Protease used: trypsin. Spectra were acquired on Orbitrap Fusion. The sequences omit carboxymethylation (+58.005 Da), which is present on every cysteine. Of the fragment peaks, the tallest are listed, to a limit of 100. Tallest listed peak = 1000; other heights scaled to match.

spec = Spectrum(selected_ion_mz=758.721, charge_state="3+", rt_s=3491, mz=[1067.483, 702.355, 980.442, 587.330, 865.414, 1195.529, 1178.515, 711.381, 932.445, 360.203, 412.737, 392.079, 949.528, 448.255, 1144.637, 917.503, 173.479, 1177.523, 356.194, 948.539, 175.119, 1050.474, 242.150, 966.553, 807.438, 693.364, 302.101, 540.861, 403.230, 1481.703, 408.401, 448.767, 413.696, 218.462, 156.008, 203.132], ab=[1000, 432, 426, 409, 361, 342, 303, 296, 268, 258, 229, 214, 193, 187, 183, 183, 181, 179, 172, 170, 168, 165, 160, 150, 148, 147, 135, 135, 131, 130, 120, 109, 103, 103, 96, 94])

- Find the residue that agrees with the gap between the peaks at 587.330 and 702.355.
  The distance between the peaks is 115.025, which fits the residue mass of aspartate (D), 115.027.

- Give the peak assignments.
  y1 (175.119), LQ internal (242.150), b3 (356.194), y3 (360.203), y5 (587.330), b6-H2O (693.364), y6 (702.355), b6 (711.381), b7-NH3 (807.438), y7 (865.414), b9-H2O (948.539), b9-NH3 (949.528), b9 (966.553), y8 (980.442), y9 (1067.483), y10-H2O (1177.523), y10-NH3 (1178.515), y10 (1195.529)

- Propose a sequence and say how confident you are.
  QNLQVQLAAIQSDYDNLNAR (prob. 99%)

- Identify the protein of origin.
  Paramyosin (MEDL_24660, A0A8S3RM96), residues 253 to 272.